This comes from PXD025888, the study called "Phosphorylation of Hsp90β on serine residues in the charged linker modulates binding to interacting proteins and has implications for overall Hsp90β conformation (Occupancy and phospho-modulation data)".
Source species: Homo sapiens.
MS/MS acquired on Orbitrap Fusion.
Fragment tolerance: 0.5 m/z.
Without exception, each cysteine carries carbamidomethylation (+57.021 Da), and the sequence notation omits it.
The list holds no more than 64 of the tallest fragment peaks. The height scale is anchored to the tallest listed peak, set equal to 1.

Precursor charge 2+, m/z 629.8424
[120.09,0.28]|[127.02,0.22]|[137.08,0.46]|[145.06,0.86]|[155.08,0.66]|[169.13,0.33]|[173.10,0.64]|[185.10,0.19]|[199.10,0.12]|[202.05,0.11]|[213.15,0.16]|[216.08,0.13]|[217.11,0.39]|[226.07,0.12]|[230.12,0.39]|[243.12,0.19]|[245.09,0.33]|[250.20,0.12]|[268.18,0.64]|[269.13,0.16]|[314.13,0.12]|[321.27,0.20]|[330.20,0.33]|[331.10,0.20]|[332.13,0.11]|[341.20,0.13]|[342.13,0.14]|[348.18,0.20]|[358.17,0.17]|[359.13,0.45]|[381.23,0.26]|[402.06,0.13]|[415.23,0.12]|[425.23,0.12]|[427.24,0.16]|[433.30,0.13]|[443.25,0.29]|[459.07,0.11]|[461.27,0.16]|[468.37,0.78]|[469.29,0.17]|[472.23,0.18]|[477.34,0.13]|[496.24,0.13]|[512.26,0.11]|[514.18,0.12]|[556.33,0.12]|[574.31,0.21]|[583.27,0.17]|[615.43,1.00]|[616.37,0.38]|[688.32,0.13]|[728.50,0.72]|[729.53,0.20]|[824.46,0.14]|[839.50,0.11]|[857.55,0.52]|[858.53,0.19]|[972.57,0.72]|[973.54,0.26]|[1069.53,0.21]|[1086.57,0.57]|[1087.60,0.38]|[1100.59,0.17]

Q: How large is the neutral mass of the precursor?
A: In daltons, 1257.670, from (m/z − 1.00728) × 2.

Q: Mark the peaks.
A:
120.09	immonium F
137.08	y1-H2O
145.06	a2
155.08	y1 or b2-H2O
173.10	b2
250.20	y2-H2O
268.18	y2
381.23	y3
402.06	b4
468.37	y4
469.29	y4 13C
514.18	b5-NH3
615.43	y5
616.37	y5 13C
728.50	y6
729.53	y6 13C
839.50	y7-H2O
857.55	y7
858.53	y7 13C
972.57	y8
973.54	y8 13C
1086.57	y9
1087.60	y9 13C

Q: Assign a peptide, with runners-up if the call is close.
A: ATNDEIFSILK(+8) 99%